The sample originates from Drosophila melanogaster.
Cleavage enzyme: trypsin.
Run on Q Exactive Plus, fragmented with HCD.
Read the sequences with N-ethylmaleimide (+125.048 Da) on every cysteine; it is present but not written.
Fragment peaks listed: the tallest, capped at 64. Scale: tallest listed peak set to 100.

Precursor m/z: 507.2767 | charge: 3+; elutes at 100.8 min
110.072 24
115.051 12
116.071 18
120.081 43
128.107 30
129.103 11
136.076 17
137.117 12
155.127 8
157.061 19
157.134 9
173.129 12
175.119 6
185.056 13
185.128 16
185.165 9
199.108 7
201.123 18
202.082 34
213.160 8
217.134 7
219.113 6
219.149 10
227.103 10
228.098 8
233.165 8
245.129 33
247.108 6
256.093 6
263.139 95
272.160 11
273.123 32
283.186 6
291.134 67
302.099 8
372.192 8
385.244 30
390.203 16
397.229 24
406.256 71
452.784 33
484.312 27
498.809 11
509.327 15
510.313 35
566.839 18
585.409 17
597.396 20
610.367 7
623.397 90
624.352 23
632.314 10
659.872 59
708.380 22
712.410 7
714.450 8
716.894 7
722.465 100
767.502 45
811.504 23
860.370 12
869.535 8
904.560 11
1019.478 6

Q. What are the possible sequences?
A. SNADDLHGLLVLSR[Label:13C(6)15N(4)]
Est. probability: 99%

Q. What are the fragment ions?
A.
110.072  immonium H
185.056  b2-NH3
185.128  y1
202.082  b2
256.093  b3-NH3
272.160  y2
302.099  internal ADD
385.244  y3
452.784  y8 2+
484.312  y4
509.327  y9 2+
566.839  y10 2+
597.396  y5
624.352  y11 2+
659.872  y12 2+
708.380  y13-NH3 2+
716.894  y13 2+
767.502  y7
904.560  y8
1019.478  b10-NH3

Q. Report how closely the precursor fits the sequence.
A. Taking 507.2749 as the calculated m/z, the error equals +3.5 ppm.